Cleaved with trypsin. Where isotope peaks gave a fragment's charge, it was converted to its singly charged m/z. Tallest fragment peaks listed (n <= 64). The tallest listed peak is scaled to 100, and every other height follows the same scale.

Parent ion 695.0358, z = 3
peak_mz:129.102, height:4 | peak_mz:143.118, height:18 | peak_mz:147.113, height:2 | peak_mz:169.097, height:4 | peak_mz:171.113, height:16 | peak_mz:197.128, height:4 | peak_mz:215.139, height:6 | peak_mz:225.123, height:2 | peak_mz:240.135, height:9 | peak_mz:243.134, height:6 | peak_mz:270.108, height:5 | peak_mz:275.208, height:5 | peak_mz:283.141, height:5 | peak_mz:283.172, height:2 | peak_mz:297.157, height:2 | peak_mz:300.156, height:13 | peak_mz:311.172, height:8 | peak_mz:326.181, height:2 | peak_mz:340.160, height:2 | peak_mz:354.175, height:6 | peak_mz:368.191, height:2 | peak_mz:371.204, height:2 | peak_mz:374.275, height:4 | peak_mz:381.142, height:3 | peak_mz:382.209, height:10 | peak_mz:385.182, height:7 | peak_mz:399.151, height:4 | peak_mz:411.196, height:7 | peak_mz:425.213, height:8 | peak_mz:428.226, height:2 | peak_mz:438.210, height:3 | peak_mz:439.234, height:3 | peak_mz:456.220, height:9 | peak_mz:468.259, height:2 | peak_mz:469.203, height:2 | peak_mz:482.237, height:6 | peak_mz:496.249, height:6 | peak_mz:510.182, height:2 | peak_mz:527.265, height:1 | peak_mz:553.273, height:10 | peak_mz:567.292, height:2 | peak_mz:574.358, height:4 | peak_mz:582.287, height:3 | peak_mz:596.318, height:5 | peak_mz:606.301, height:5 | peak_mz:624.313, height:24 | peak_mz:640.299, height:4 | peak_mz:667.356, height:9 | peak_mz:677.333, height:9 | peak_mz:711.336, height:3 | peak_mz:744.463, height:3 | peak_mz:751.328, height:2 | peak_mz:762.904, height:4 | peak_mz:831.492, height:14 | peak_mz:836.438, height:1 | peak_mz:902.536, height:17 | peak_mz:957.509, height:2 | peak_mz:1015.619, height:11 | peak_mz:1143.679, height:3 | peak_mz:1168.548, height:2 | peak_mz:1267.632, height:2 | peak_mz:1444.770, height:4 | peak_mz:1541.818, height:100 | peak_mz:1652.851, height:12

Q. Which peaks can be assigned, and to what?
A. 129.102 [y(1)-18]; 143.118 [a(2)]; 147.113 [y(1)]; 171.113 [b(2)]; 215.139 [internal LE-28]; 225.123 [internal LE-18]; 243.134 [internal LE]; 270.108 [internal PGN(deam)]; 275.208 [y(2)]; 300.156 [b(3)]; 374.275 [y(3)]; 399.151 [internal EPGN(deam)]; 574.358 [y(5)]; 640.299 [internal PGN(deam)EQL]; 744.463 [y(7)]; 762.904 [y(15)-17^2+]; 831.492 [y(8)]; 902.536 [y(9)]; 1015.619 [y(10)]; 1143.679 [y(11)]; 1444.770 [y(14)]; 1541.818 [y(15)]; 1652.851 [y(16)-18]

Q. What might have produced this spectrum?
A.
#1 GLELEPGN(deam)EQLASGLAEVKK, 95%

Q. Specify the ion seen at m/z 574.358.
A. m/z 574.358, ion y(5), the last 5 residues (AEVKK), charge 1+.

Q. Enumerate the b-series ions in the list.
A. b2 and b3.

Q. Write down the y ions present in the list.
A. y1, y2, y3, y5, y7, y8, y9, y10, y11, y14 and y15.

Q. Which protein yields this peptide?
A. Stress-induced-phosphoprotein 1 (LOC113497453, A0A7E5VWU5, Trichoplusia ni), residues 98 to 117.